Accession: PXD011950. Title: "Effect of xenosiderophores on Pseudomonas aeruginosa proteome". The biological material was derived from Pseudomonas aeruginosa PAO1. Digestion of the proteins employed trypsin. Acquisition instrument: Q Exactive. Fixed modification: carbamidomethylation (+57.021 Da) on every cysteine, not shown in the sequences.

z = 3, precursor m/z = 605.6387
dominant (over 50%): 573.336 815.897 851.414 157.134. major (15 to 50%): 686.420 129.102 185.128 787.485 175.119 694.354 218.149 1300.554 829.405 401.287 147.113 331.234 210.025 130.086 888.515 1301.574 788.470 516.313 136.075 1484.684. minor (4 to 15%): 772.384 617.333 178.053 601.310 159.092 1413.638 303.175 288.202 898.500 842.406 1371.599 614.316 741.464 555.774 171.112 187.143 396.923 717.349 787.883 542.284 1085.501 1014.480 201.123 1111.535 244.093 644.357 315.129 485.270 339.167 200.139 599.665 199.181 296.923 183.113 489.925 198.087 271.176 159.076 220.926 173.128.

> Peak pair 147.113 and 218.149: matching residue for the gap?
A difference of 71.036 is observed; it matches alanine (A), residue mass 71.037.

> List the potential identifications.
LAGGEWAERLDNGDLAK (prob. 0.99)

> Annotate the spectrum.
129.102 (y1-H2O+) | 130.086 (y1-NH3+) | 147.113 (y1+) | 157.134 (a2+) | 159.092 (imm(W)) | 185.128 (b2+) | 200.139 (y2-H2O+) | 201.123 (y2-NH3+) | 218.149 (y2+) | 244.093 (int(GGE)) | 315.129 (int(AGGE)) | 331.234 (y3+) | 485.270 (y5-H2O+) | 542.284 (b10++) | 601.310 (y11++) | 617.333 (y6+) | 694.354 (y12++) | 815.897 (y15++) | 842.406 (y16-H2O++) | 851.414 (y16++) | 1484.684 (b14+)
Another precursor seems to contribute: KQEVESAGPTTIGDLIR, charge 3, m/z 605.33; its peaks: 175.119 (y1+) | 288.202 (y2+) | 401.287 (y3+) | 516.313 (y4+) | 573.336 (y5+) | 614.316 (b5+) | 686.420 (y6+) | 772.384 (b7+) | 829.405 (b8+) | 888.515 (y8+)